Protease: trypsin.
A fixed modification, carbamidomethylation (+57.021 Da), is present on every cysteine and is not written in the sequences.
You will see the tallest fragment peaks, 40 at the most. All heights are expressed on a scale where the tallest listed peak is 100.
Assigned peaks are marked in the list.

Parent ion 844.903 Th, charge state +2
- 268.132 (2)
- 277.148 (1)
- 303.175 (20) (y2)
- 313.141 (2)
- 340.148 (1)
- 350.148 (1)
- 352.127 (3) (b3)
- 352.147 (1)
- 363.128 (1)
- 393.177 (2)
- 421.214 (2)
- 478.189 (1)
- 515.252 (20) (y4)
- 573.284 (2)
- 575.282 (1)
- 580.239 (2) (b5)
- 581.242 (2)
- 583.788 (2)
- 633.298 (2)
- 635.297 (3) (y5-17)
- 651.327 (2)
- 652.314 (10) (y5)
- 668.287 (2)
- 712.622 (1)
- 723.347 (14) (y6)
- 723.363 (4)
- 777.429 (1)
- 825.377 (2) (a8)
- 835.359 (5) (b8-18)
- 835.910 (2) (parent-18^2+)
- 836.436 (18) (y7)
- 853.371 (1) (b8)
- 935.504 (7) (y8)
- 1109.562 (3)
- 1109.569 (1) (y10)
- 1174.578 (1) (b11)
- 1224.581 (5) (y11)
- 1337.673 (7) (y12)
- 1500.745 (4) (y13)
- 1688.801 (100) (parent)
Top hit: GMYLDSSVIAHPDQR (99%)
Modified residues: none | Elemental formula: C72H113N21O24S | Calculated monoisotopic mass: 1687.7988 Da | Share of listed intensity explained: 86% | Bond coverage: 10 of 14 | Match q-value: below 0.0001 | Precursor neutral mass: 1687.791 Da | Stretches of unproven order: G1-M2, P12-D13, Q14-R15